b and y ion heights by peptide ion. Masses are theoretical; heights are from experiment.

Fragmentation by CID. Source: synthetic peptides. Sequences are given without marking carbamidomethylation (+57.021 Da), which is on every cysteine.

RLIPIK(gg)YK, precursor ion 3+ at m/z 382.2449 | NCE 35
m/z: 147.113 h: 4 assignment: y1
m/z: 240.668 h: 46 assignment: b4 2+
m/z: 270.192 h: 21 assignment: b2
m/z: 276.661 h: 5 assignment: y3 2+
m/z: 297.210 h: 6 assignment: b5 2+
m/z: 310.176 h: 61 assignment: y2
m/z: 383.277 h: 3 assignment: b3
m/z: 418.279 h: 14 assignment: b6 2+
m/z: 438.271 h: 2 assignment: y6 2+
m/z: 480.329 h: 9 assignment: b4
m/z: 499.811 h: 3 assignment: b7 2+
m/z: 552.314 h: 100 assignment: y3
m/z: 593.413 h: 13 assignment: b5
m/z: 665.398 h: 9 assignment: y4
m/z: 762.451 h: 4 assignment: y5

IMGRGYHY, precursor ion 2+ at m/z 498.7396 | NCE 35
m/z: 182.081 h: 11 assignment: y1
m/z: 245.132 h: 3 assignment: b2
m/z: 319.140 h: 9 assignment: y2
m/z: 376.677 h: 7 assignment: y6 2+
m/z: 408.203 h: 100 assignment: b7 2+
m/z: 442.198 h: 20 assignment: y7 2+
m/z: 458.254 h: 8 assignment: b4
m/z: 482.203 h: 8 assignment: y3
m/z: 515.276 h: 1 assignment: b5
m/z: 539.225 h: 2 assignment: y4
m/z: 678.339 h: 15 assignment: b6
m/z: 752.347 h: 20 assignment: y6
m/z: 815.398 h: 18 assignment: b7
m/z: 883.388 h: 6 assignment: y7

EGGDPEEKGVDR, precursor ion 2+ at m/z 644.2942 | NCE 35
m/z: 290.146 h: 2 assignment: y2
m/z: 359.120 h: 4 assignment: b4
m/z: 446.236 h: 13 assignment: y4
m/z: 456.173 h: 4 assignment: b5
m/z: 465.238 h: 100 assignment: y8 2+
m/z: 522.751 h: 2 assignment: y9 2+
m/z: 551.262 h: 6 assignment: y10 2+
m/z: 557.238 h: 2 assignment: b11 2+
m/z: 574.331 h: 10 assignment: y5
m/z: 579.773 h: 15 assignment: y11 2+
m/z: 585.215 h: 3 assignment: b6
m/z: 703.373 h: 11 assignment: y6
m/z: 714.258 h: 5 assignment: b7
m/z: 832.416 h: 3 assignment: y7
m/z: 842.353 h: 2 assignment: b8
m/z: 929.469 h: 31 assignment: y8
m/z: 1113.469 h: 6 assignment: b11

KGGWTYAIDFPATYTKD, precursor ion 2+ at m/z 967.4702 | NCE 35
m/z: 363.187 h: 9 assignment: y3
m/z: 429.224 h: 4 assignment: b4
m/z: 526.251 h: 12 assignment: y4
m/z: 530.272 h: 4 assignment: b5
m/z: 618.806 h: 1 assignment: b11 2+
m/z: 627.298 h: 15 assignment: y5
m/z: 693.336 h: 16 assignment: b6
m/z: 698.336 h: 5 assignment: y6
m/z: 704.848 h: 2 assignment: b13 2+
m/z: 764.373 h: 20 assignment: b7
m/z: 786.380 h: 3 assignment: b14 2+
m/z: 795.388 h: 53 assignment: y7
m/z: 836.904 h: 4 assignment: b15 2+
m/z: 877.457 h: 37 assignment: b8
m/z: 900.951 h: 10 assignment: b16 2+
m/z: 903.423 h: 4 assignment: y16 2+
m/z: 942.457 h: 100 assignment: y8
m/z: 992.484 h: 90 assignment: b9
m/z: 1057.484 h: 37 assignment: y9
m/z: 1139.552 h: 57 assignment: b10
m/z: 1170.568 h: 22 assignment: y10
m/z: 1236.605 h: 2 assignment: b11
m/z: 1241.605 h: 23 assignment: y11
m/z: 1307.642 h: 21 assignment: b12
m/z: 1404.668 h: 14 assignment: y12
m/z: 1408.690 h: 15 assignment: b13
m/z: 1505.716 h: 9 assignment: y13
m/z: 1571.753 h: 20 assignment: b14
m/z: 1672.801 h: 14 assignment: b15
m/z: 1748.817 h: 2 assignment: y15
m/z: 1805.838 h: 4 assignment: y16